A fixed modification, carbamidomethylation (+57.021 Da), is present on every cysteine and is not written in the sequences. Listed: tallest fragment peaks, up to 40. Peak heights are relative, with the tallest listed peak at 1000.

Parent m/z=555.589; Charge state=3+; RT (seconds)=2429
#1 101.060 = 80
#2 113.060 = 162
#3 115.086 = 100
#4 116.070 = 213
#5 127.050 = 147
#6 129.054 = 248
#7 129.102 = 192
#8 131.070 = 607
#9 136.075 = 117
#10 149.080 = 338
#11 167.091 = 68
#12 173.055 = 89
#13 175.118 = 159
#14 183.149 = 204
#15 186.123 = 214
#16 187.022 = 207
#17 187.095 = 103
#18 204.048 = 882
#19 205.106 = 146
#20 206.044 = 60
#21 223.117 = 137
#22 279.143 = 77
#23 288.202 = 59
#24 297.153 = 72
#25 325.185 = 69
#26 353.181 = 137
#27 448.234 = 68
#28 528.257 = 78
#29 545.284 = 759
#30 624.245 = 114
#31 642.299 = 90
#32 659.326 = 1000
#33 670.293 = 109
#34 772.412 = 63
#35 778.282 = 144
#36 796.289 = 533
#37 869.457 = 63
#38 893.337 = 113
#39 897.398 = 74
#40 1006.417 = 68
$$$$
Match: GDGKYCDPINPCLR 99%
Modified residues: only the fixed ones | Chemical formula: C69H109N21O23S2 | Calculated monoisotopic mass: 1663.7447 Da | Matched intensity: 45% | Bonds covered: 8 of 13 | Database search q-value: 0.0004 | Organism: Homo sapiens
Fragment assignments:
  136.08 immonium Y
  173.06 b(2)
  175.12 y(1)
  186.12 internal GK
  288.20 y(2)
  325.19 internal PIN
  448.23 y(3)
  528.26 y(4)-NH3
  545.28 y(4)
  642.30 y(5)-NH3
  659.33 y(5)
  772.41 y(6)
  778.28 b(7)-H2O
  796.29 b(7)
  869.46 y(7)
  893.34 b(8)
  1006.42 b(9)

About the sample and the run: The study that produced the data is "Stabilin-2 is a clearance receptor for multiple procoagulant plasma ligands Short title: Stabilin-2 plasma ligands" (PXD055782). Taxonomy: Homo sapiens. Recorded for this sample: material: cultured cells incubated with human plasma; treatment: human plasma and biotin (TurboID proximity labeling); extract: streptavidin pull-down of biotinylated proteins. The proteins were cleaved with trypsin. Instrument: Q Exactive; fragmentation: HCD.